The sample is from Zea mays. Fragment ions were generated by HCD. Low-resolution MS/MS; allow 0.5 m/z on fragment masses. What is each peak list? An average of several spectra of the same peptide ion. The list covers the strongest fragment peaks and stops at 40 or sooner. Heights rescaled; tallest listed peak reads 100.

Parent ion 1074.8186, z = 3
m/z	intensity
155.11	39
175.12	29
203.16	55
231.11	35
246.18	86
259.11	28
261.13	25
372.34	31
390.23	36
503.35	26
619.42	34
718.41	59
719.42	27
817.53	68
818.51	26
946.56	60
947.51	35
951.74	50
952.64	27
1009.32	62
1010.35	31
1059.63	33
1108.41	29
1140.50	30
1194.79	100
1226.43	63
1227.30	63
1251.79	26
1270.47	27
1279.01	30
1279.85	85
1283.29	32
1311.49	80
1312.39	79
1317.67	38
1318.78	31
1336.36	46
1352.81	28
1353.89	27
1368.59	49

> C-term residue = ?
R, that is, arginine.

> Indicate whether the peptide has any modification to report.
Yes, the peptide bears oxidation on M10.

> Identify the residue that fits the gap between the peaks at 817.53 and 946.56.
The peaks are 129.03 apart, matching glutamate (E) with residue mass 129.04.

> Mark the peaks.
y1+ 175.12, y2+ 246.18, y5+ 619.42, y6+ 718.41, y7+ 817.53, y8+ 946.56, y9+ 1059.63, y11+ 1317.67, y16++ 951.74, y17++ 1009.32, y19++ 1140.50, y21++ 1226.43, y23++ 1311.49, b2+ 231.11, b21-H2O++ 1194.79, a2+ 203.16, y6+ 13C 719.42, y7+ 13C 818.51, y8+ 13C 947.51, y11+ 13C 1318.78

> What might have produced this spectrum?
VMEELGLGDM[+15.9949]DDRNNSIEELEVVEEDAR (confident)

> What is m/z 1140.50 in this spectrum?
The signal at m/z 1140.50 corresponds to y19++, namely the last 19 residues (MDDRNNSIEELEVVEEDAR), charge 2+.